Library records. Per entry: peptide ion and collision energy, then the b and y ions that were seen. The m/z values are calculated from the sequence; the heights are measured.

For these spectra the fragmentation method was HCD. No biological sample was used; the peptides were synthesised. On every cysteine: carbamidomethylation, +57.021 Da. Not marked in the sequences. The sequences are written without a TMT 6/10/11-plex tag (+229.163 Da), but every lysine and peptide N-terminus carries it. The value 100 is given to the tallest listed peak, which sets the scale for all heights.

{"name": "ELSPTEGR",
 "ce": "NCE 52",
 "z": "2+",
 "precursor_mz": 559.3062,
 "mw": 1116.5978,
 "peakList": [[175.119, 61, "y1"], [232.140, 86, "y2"], [359.213, 100, "b1"], [361.183, 8, "y3"], [462.231, 4, "y4"], [472.297, 55, "b2"], [559.329, 59, "b3"], [646.315, 7, "y6"], [757.429, 3, "b5"], [759.400, 9, "y7"]]}

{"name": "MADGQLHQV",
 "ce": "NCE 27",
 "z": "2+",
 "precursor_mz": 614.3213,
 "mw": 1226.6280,
 "peakList": [[246.145, 10, "y2"], [361.211, 2, "b1"], [383.204, 21, "y3"], [432.248, 2, "b2"], [491.753, 58, "b7++"], [496.288, 4, "y4"], [547.275, 15, "b3"], [555.782, 100, "b8++"], [604.296, 2, "b4"], [681.368, 7, "y6"], [732.355, 15, "b5"], [845.439, 41, "b6"], [982.498, 14, "b7"]]}

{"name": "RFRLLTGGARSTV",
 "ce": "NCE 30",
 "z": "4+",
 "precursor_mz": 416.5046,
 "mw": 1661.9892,
 "peakList": [[118.086, 66, "y1"], [193.639, 18, "b1++"], [219.134, 16, "y2"], [230.485, 11, "b3+++"], [268.180, 28, "b4+++"], [305.875, 23, "b5+++"], [339.557, 36, "b6+++"], [345.224, 15, "b3++"], [358.564, 33, "b7+++"], [377.571, 26, "b8+++"], [401.250, 25, "b9+++"], [453.284, 34, "b10+++"], [458.308, 20, "b5++"], [462.267, 31, "y4"], [482.295, 16, "b11+++"], [515.977, 77, "b12+++"], [533.304, 30, "y5"], [537.343, 11, "b7++"], [565.853, 28, "b8++"], [590.326, 52, "y6"], [601.372, 18, "b9++"], [639.370, 11, "y12++"], [647.347, 100, "y7"], [748.395, 21, "y8"]]}

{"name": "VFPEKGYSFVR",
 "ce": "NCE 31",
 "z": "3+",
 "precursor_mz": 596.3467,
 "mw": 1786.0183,
 "peakList": [[175.119, 52, "y1"], [329.239, 38, "b1"], [476.307, 27, "b2"], [530.334, 18, "b5++"], [543.319, 22, "y7++"], [558.845, 14, "b6++"], [640.376, 14, "b7++"], [656.367, 57, "y9++"], [683.892, 48, "b8++"], [702.402, 14, "b4"], [728.373, 9, "y6"], [729.901, 100, "y10++"], [757.426, 81, "b9++"], [806.961, 71, "b10++"], [1311.726, 5, "y9"]]}

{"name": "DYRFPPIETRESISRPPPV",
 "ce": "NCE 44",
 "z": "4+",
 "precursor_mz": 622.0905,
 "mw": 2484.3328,
 "peakList": [[118.086, 4, "y1"], [215.139, 32, "y2"], [312.192, 43, "y3"], [332.684, 48, "b3++"], [345.197, 100, "b1"], [406.219, 18, "b4++"], [409.245, 30, "y4"], [454.745, 6, "b5++"], [503.271, 10, "b6++"], [508.260, 15, "b2"], [559.813, 13, "b7++"], [569.322, 3, "y10++"], [574.300, 7, "b12+++"], [619.846, 14, "y11++"], [624.335, 14, "b8++"], [641.005, 3, "b14+++"], [652.378, 10, "y6"], [674.859, 3, "b9++"], [684.367, 4, "y12++"], [714.388, 3, "y18+++"], [740.910, 4, "y13++"], [789.436, 17, "y14++"], [837.962, 10, "y15++"], [852.494, 10, "y8"], [961.004, 3, "b14++"], [981.536, 5, "y9"]]}

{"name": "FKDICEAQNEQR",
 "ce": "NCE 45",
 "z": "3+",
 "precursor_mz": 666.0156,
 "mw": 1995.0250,
 "peakList": [[175.119, 52, "y1"], [303.178, 50, "y2"], [367.752, 6, "b2++"], [377.239, 15, "b1"], [425.265, 100, "b3++"], [432.220, 5, "y3"], [481.807, 16, "b4++"], [546.263, 9, "y4"], [561.823, 20, "b5++"], [626.344, 29, "b6++"], [661.863, 11, "b7++"], [674.322, 6, "y5"], [725.892, 2, "b8++"], [745.359, 21, "y6"], [847.435, 2, "b10++"], [849.523, 12, "b3"], [874.401, 6, "y7"], [962.608, 2, "b4"], [1034.432, 11, "y8"], [1122.638, 2, "b5"], [1147.516, 19, "y9"], [1251.681, 3, "b6"], [1262.543, 5, "y10"]]}

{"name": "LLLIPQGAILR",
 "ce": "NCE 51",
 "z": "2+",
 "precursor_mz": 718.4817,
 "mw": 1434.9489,
 "peakList": [[175.119, 50, "y1"], [288.203, 8, "y2"], [343.254, 100, "b1"], [401.287, 2, "y3"], [456.338, 97, "b2"], [472.324, 3, "y4"], [529.346, 5, "y5"], [569.422, 73, "b3"], [657.404, 2, "y6"], [682.506, 25, "b4"], [754.457, 16, "y7"], [867.541, 3, "y8"], [980.625, 3, "y9"], [1093.709, 2, "y10"]]}

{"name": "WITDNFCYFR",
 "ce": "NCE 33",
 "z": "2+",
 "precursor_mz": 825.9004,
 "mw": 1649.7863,
 "peakList": [[175.119, 43, "y1"], [322.187, 8, "y2"], [416.250, 86, "b1"], [485.251, 9, "y3"], [529.334, 45, "b2"], [630.381, 15, "b3"], [645.281, 6, "y4"], [745.408, 79, "b4"], [792.350, 8, "y5"], [859.451, 27, "b5"], [906.393, 100, "y6"], [1006.520, 19, "b6"], [1021.420, 12, "y7"], [1122.467, 37, "y8"], [1166.550, 16, "b7"], [1235.551, 42, "y9"], [1329.614, 10, "b8"]]}

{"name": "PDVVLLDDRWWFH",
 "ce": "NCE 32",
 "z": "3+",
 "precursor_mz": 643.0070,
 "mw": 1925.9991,
 "peakList": [[156.077, 100, "y1"], [303.145, 18, "y2"], [416.206, 6, "y5++"], [442.250, 11, "b2"], [473.720, 23, "y6++"], [541.318, 15, "b3"], [626.859, 13, "b9++"], [640.387, 25, "b4"], [644.317, 4, "y9++"], [719.898, 12, "b10++"], [753.471, 12, "b5"], [812.938, 43, "b11++"], [886.472, 65, "b12++"], [981.582, 20, "b7"], [1061.459, 8, "y7"], [1096.609, 5, "b8"], [1174.543, 3, "y8"]]}